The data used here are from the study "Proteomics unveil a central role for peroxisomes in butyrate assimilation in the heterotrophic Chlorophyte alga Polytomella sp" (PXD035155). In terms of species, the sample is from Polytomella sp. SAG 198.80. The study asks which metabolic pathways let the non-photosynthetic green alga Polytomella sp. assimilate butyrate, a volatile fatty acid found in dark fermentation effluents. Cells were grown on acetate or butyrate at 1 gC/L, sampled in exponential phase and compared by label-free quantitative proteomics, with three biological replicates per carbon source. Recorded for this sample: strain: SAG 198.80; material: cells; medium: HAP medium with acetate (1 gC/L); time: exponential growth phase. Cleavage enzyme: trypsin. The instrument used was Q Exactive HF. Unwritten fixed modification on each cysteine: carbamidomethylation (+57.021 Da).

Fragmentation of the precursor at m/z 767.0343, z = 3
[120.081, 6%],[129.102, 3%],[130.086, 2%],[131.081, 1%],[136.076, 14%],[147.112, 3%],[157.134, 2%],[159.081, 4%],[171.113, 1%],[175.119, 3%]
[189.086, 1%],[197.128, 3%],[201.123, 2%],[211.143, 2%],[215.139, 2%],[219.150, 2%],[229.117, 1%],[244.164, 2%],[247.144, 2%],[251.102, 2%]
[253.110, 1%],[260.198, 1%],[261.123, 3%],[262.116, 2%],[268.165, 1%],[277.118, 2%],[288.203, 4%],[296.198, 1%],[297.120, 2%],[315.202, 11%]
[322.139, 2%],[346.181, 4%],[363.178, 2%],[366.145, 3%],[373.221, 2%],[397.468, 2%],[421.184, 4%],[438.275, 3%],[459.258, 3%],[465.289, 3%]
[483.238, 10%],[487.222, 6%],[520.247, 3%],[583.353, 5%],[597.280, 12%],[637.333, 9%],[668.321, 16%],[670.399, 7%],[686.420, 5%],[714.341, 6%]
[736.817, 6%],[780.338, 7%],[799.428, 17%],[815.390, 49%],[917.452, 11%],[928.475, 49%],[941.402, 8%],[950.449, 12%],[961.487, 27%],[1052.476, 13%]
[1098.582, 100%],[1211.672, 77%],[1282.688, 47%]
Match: SAYSEGGAM(ox)FALGLIFANHGNR
Confidence: 98%
Modifications: oxidation on M9
Bond coverage: 12 of 21
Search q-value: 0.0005
Neutral mass: 2298.081 Da
Residues the ladder does not order: S1-A2, S4-F10, G13-L14, G20-N21
Annotated peaks:
* 175.12 = y1
* 346.18 = y3
* 483.24 = y4
* 597.28 = y5
* 668.32 = y6
* 815.39 = y7
* 928.48 = y8
* 1098.58 = y10
* 1211.67 = y11
* 1282.69 = y12
* 714.34 = y20^3
* 322.14 = b3
* 131.08 = a2
* 171.11 = LG internal
* 251.10 = YS internal
* 366.15 = AM(ox)F internal
* 120.08 = immonium F
* 136.08 = immonium Y